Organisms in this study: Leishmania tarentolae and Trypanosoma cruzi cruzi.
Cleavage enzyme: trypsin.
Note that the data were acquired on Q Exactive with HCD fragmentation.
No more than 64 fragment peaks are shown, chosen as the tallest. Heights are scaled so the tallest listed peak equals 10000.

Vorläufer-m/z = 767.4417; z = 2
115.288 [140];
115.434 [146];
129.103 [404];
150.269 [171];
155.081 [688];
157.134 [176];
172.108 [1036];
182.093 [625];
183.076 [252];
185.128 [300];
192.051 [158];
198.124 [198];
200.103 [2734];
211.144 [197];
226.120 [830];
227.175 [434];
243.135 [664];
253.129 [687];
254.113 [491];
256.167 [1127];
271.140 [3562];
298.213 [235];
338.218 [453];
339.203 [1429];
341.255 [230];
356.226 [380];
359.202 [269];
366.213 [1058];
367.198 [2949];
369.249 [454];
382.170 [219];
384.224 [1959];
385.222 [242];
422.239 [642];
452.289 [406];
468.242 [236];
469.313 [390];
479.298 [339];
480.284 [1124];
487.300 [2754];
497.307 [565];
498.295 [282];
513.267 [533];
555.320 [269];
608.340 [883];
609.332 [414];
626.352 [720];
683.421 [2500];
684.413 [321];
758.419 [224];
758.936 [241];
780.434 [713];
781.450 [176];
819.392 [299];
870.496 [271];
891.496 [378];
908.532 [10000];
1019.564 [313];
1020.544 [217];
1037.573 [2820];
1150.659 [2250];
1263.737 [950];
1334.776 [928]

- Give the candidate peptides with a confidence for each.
  1. QAALLEPQPVPSRK: 99%

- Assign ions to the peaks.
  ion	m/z
y1-H2O+	129.103
internal AL-CO	157.134
a2+	172.108
b2-H2O+	182.093
b2-NH3+	183.076
internal AL	185.128
internal PQ-CO	198.124
b2+	200.103
internal PQ	226.120
internal LL	227.175
internal LE	243.135
b3-H2O+	253.129
b3-NH3+	254.113
internal AAL	256.167
b3+	271.140
internal ALL	298.213
a4+	356.226
b4-H2O+	366.213
b4-NH3+	367.198
internal AALL	369.249
b4+	384.224
internal PQPV	422.239
internal LEPQ	468.242
a5+	469.313
b5-H2O+	479.298
b5-NH3+	480.284
y4+	487.300
b5+	497.307
b6-H2O+	608.340
b6+	626.352
y6+	683.421
y8+	908.532
y9-H2O+	1019.564
y9-NH3+	1020.544
y9+	1037.573
y10+	1150.659
y11+	1263.737
y12+	1334.776